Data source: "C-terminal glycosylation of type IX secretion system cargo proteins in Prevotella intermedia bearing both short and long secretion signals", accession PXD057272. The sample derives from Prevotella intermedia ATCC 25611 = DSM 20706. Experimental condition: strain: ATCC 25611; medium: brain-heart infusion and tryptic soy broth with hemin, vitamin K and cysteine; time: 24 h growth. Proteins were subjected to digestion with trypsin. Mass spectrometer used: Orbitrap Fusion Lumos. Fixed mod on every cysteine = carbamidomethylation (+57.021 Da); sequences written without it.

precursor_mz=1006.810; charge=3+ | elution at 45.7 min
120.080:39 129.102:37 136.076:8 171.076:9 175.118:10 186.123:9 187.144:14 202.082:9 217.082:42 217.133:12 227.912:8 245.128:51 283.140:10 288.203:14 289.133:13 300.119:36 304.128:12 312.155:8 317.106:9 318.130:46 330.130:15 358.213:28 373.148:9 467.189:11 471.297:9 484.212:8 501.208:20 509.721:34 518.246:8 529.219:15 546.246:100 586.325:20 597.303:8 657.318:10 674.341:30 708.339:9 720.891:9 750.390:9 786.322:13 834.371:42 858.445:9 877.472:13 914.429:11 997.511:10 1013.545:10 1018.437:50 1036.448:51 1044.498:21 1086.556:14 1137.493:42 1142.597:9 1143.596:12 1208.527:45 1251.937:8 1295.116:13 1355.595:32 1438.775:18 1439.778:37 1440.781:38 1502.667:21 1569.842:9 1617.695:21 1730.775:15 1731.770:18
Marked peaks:
546.246: y4
245.128: int. PF
1036.448: y7
318.130: b3
1208.527: y9
834.371: y6
217.082: b2
1137.493: y8
120.080: immonium F
300.119: b3-18
1355.595: y10
674.341: y5
358.213: int. PFI
1502.667: y11
1617.695: y12
1044.498: y16(2+)
586.325: int. PFIID
1731.770: y13 isotope
529.219: y4-17
1730.775: y13
786.322: b8-17
289.133: int. CK
304.128: int. TW[Oxidation]
217.133: int. PF-28
914.429: b9-17
175.118: y1
657.318: y5-17
186.123: int. GK
471.297: int. PFII
202.082: int. SN
373.148: int. SNNG
518.246: b5
Candidate sequences:
1. TDTLSNNGKPFIIDFFATW[Oxidation]CKPCNR, probable, 90%
PTMs: oxidation on W19
Chemical formula: C134H200N36O40S2
Monoisotopic mass: 3017.4164 Da
Intensity explained: 63%
Backbone bonds with an ion: 15 of 24
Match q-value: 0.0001
Measured neutral mass: 3017.408 Da
Order not fixed by the main ion series: T1-D2, L4-S5, N6-K9, P10-I12, P22-N24